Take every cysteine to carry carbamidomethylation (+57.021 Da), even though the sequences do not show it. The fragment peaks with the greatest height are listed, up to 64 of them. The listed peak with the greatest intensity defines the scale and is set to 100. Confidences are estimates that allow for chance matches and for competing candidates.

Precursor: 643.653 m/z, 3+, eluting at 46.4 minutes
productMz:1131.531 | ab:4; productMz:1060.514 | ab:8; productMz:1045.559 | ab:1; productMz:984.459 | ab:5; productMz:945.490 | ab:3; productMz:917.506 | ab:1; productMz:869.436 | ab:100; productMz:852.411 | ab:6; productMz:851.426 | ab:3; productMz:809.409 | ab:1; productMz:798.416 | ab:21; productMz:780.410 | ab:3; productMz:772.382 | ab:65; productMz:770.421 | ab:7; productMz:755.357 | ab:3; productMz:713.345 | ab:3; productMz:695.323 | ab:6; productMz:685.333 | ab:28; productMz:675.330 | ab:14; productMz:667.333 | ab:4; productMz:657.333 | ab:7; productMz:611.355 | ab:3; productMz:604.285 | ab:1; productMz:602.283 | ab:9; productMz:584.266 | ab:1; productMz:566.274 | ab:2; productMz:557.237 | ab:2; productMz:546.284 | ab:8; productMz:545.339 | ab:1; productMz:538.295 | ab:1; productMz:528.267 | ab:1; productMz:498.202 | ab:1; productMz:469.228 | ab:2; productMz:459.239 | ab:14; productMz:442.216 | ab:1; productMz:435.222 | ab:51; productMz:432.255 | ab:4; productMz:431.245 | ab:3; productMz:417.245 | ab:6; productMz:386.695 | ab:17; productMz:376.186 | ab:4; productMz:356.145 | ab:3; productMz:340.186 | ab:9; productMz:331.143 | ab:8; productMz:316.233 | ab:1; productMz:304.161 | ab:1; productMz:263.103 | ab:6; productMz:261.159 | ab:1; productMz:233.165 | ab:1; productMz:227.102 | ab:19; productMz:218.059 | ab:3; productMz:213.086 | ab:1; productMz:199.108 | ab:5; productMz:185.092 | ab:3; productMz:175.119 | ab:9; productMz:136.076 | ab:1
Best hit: KCGLPEIFDPPEELER (confident)
Formula: C85H133N21O28S; Explained intensity: 93%; Backbone bonds with an ion: 11 of 15; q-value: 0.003; Protein's organism: Homo sapiens; Measured neutral mass: 1927.937 Da
Interpreted peaks:
175.119,y_1
304.161,y_2
417.245,y_3
546.284,y_4
675.330,y_5
772.382,y_6
386.695,y_6++
869.436,y_7
435.222,y_7++
984.459,y_8
1131.531,y_9
566.274,y_9++
459.239,b_4
685.333,b_6
798.416,b_7
945.490,b_8
1060.514,b_9
755.357,y_6-NH3
851.426,y_7-H2O
852.411,y_7-NH3
442.216,b_4-NH3
780.410,b_7-H2O
431.245,a_4
770.421,a_7
185.092,int. DP-CO
199.108,int. PE-CO
213.086,int. DP
218.059,int. CG
227.102,int. PE
233.165,int. IF-CO
261.159,int. IF
263.103,int. FD
331.143,int. CGL
340.186,int. LPE
356.145,int. PEE
376.186,int. IFD
469.228,int. PEEL
602.283,int. PEIFD
695.323,int. PPEELE

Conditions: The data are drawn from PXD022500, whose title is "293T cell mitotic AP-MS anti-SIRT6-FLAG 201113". Organism: Homo sapiens. Sample details: strain: HEK293T; material: cells; treatment: paclitaxel (mitotic arrest); time: mitosis; medium: DMEM with 10% fetal bovine serum; extract: anti-FLAG immunoprecipitation, in-gel digest. The proteins had been digested by trypsin. Acquired on Q Exactive HF with HCD.